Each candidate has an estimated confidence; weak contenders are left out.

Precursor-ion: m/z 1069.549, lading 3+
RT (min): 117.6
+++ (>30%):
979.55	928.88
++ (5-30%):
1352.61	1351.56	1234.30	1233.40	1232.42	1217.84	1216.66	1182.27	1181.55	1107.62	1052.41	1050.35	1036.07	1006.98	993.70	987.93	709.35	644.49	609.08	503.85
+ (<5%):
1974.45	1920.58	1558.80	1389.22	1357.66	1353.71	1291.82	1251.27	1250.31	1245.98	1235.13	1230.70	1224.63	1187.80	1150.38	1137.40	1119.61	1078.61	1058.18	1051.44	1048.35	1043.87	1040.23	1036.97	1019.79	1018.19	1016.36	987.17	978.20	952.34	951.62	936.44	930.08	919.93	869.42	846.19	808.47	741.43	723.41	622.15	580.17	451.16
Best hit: (+42.01)-M(+15.99)DVLAEEFGSLTPEQLTAPIPTVEEK(+304.21)
Estimated confidence: very strong
Chemical formula: C136[13C]7H229N29[15N]2O49S
Explained intensity: 42%
Backbone bonds with an ion: 13 of 25
Source protein: DNA-directed RNA polymerase III subunit RPC2 (Polr3b, P59470)
Residues: 1-26
Protein's organism: Mus musculus
Order taken from the database: M1-E7, L11-T12, P13-T17, P21-T22
Annotated peaks:
* 451.16 = y1
* 503.85 = y6^2
* 580.17 = y2
* 609.08 = y8^2
* 644.49 = y9^2
* 709.35 = y3
* 808.47 = y4
* 846.19 = b7
* 928.88 = y14^2
* 1050.35 = b9
* 1051.44 = b9 13C
* 1107.62 = y18^2
* 1119.61 = y7
* 1137.40 = b10
* 1216.66 = y8
* 1217.84 = y8 13C
* 1232.42 = b11-H2O
* 1233.40 = b11-H2O 13C
* 1351.56 = b12

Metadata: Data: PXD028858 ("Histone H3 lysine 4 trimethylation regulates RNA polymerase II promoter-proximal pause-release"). Species: Mus musculus. Cell lysates immunoprecipitated with anti-RNAPII (8WG16) or IgG, on-bead trypsin/LysC digestion, TMTpro labelling, pooled, high-pH reversed-phase fractionation into 4 fractions plus unfractionated; nanoAcquity LC on Orbitrap Fusion Lumos. Recorded for this sample: strain: E14 embryonic stem cells, DPY30-mAID; material: cells; extract: immunoprecipitate; mixed conditions: vehicle (DMSO) 0 h and auxin 8 h; anti-RNA polymerase II and IgG control pull-downs. The enzyme used for digestion was trypsin. Fragment spectra were generated by CID and measured on Orbitrap Fusion Lumos. Fragments were measured at unit resolution, so match them within 0.5 m/z.